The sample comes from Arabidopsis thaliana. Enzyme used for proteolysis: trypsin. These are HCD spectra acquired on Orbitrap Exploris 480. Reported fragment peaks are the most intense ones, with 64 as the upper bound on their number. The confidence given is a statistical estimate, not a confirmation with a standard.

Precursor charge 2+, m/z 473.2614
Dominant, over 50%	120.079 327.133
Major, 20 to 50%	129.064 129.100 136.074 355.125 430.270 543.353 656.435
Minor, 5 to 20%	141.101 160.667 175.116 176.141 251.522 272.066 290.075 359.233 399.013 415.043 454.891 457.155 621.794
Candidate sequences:
- EC[Carbamidomethyl]LLAALR 99%
Mods: carbamidomethylation on C2
Theoretical neutral mass: 944.5113 Da
Bond coverage: 5 of 7
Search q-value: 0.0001
Measured neutral mass: 944.508 Da
Order not fixed by the main ion series: E1-C2, A6-L7
Peak labels: y(1)+ at 175.116; b(2)-H2O+ at 272.066; b(2)+ at 290.075; y(3)+ at 359.233; y(4)+ at 430.270; y(5)+ at 543.353; y(6)+ at 656.435